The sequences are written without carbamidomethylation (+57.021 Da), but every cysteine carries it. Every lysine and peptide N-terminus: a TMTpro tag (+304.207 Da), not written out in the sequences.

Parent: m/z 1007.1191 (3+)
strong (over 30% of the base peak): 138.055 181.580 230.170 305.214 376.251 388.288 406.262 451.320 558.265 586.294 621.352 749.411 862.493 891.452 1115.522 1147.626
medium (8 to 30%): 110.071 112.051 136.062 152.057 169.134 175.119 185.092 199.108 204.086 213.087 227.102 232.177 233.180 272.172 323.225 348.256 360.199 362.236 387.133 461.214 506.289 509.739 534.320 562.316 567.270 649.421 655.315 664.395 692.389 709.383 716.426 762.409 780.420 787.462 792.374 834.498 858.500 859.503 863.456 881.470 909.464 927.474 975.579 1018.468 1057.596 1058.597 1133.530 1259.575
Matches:
1) ATGSAGLLGDPECEGSPPEHS(ph)PEQGR [99%]
Calculated monoisotopic mass: 3018.3351 Da; Taxon: Homo sapiens; Stretches of unproven order: T2-G3, G9-D10, P11-S21, P22-E23, Q24-G25
Peak annotations:
175.119	y1
360.199	y3
586.294	y5
376.251	b1
534.320	b3
621.352	b4
692.389	b5
749.411	b6
862.493	b7
975.579	b8
1147.626	b10
655.315	y6-H3PO4
792.374	y7-H3PO4
461.214	y8-H3PO4++
1018.468	y9-H3PO4
509.739	y9-H3PO4++
1115.522	y10-H3PO4
558.265	y10-H3PO4++
1259.575	y12-H3PO4
348.256	a1
664.395	a5
834.498	a7
185.092	internal SP
199.108	internal PE-CO
213.087	internal DP
227.102	internal PE
387.133	internal PEC
110.071	immonium H
305.214	cleaved tag

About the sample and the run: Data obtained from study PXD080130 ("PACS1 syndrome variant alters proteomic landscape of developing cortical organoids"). This sample is of Homo sapiens origin. Sample conditions: material: cortical organoids. The protein sample was treated with trypsin for digestion. These are HCD spectra acquired on Orbitrap Fusion Lumos.